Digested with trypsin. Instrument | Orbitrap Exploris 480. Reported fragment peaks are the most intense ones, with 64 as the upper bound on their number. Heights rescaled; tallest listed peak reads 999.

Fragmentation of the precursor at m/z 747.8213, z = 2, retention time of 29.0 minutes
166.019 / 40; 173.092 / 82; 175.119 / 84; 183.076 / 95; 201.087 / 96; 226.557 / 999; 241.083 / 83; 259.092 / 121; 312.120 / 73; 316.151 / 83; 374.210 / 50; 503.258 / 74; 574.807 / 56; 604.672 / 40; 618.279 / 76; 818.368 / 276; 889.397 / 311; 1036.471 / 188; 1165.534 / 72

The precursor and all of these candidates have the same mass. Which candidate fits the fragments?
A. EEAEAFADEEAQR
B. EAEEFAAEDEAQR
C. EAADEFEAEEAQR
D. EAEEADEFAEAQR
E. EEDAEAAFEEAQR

B
How many b and y ions does each candidate match? 7 for A, 9 for B, 4 for C, 6 for D and 4 for E.

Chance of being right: 99%
Peaks accounted for: 889.40 y8; 818.37 y7; 1036.47 y9; 259.09 int(EE); 201.09 b2; 183.08 b2-H2O; 175.12 y1; 241.08 int(EE-H2O); 173.09 a2; 618.28 y5; 503.26 y4; 312.12 b3-H2O; 1165.53 y10; 374.21 y3